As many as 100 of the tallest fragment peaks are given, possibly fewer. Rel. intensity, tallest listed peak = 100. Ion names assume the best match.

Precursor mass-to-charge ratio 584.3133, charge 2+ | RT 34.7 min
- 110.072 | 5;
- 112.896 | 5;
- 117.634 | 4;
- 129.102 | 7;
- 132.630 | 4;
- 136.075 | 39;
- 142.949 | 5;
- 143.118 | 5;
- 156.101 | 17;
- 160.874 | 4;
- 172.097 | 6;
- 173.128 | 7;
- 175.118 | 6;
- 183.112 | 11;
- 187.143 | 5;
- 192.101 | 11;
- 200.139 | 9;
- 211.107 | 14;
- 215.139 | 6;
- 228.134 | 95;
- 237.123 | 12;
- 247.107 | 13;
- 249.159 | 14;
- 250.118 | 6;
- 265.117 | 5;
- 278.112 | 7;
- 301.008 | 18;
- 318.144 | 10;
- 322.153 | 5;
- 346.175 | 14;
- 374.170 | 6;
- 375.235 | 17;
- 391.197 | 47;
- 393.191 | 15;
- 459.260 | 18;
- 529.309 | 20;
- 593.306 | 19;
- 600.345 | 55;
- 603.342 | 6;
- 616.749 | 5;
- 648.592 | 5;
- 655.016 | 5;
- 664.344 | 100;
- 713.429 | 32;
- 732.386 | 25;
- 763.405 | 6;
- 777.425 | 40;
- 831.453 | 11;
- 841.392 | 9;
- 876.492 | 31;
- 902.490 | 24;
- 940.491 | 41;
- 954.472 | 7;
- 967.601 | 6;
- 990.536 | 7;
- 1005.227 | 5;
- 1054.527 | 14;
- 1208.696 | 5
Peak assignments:
  175.118 y1
  322.153 y2
  393.191 y3
  593.306 y4
  664.344 y5
  777.425 y6
  940.491 y7
  1054.527 y8
  228.134 b2
  391.197 b3
  529.309 y4-CH4SO
  600.345 y5-CH4SO
  713.429 y6-CH4SO
  876.492 y7-CH4SO
  990.536 y8-CH4SO
  211.107 b2-NH3
  374.170 b3-NH3
  200.139 a2
  250.118 NY-CO internal
  278.112 NY internal
  136.075 immonium Y
Sequence: LNYIAK(lac)AM(ox)R - fairly confident
Modified residues: lactylation on K6 and oxidation on M8 | Elemental formula: C51H86N14O15S | Monoisotopic mass: 1166.6118 Da | Mass error: +0.2 ppm | Intensity explained: 64% | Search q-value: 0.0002 | Neutral mass: 1166.612 Da | Residues the ladder does not order: none

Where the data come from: Sample species: Frankliniella sp. BIOUG14947-G11. Sample details: material: whole insect; extract: anti-lactyllysine immunoaffinity enrichment. Digestion of the proteins employed trypsin. These are HCD spectra acquired on Q Exactive HF.